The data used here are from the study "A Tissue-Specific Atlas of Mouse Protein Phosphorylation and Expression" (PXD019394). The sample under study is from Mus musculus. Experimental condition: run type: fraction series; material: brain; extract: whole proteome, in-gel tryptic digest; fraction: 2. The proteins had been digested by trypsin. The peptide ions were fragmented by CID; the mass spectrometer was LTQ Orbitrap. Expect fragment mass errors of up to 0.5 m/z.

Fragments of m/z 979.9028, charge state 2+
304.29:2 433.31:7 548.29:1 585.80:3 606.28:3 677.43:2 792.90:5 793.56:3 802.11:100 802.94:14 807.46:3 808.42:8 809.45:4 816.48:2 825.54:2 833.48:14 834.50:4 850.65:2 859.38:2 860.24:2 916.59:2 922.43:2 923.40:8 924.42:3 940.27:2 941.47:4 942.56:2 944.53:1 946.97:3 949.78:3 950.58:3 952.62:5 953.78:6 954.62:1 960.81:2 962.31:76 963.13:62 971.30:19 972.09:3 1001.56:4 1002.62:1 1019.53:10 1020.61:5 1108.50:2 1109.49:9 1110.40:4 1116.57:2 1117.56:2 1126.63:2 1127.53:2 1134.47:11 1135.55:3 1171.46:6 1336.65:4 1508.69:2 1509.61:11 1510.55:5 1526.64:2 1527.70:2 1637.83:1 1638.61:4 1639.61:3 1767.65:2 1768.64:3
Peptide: QLDHESDDADREDEER
Probability correct: 99%
Modified residues: none; Chemical formula: C75H115N25O37; Matched intensity: 57%; Backbone bonds with an ion: 10 of 15; From protein: DmX-like protein 2 (Dmxl2, Q8BPN8); Protein positions: 418-433; Residues whose order the peaks leave open: Q1-L2, H4-E5, S6-D7, A9-D10, E15-R16
Interpreted peaks: y(2) 304.29 | y(3) 433.31 | y(4) 548.29 | b(5)-NH3 606.28 | y(5) 677.43 | y(13)-H2O++ 792.90 | y(13)++ 802.11 | b(7)-H2O 807.46 | b(7)-NH3 808.42 | b(7)-NH3 isotope 809.45 | y(6)-NH3 816.48 | b(7) 825.54 | y(6) 833.48 | y(6) isotope 834.50 | y(14)++ 859.38 | b(8)-H2O 922.43 | b(8)-NH3 923.40 | b(8)-NH3 isotope 924.42 | precursor-H2O++ 971.30 | y(8)-H2O 1001.56 | y(8)-H2O isotope 1002.62 | y(8) 1019.53 | y(8) isotope 1020.61 | b(10)-H2O 1108.50 | b(10)-NH3 1109.49 | b(10)-NH3 isotope 1110.40 | y(9)-H2O 1116.57 | y(9) 1134.47 | y(9) isotope 1135.55 | y(11) 1336.65 | b(13)-H2O 1508.69 | b(13)-NH3 1509.61 | b(13)-NH3 isotope 1510.55 | b(13) 1526.64 | b(13) isotope 1527.70 | b(14)-NH3 1638.61 | b(14)-NH3 isotope 1639.61 | b(15)-NH3 1767.65 | b(15)-NH3 isotope 1768.64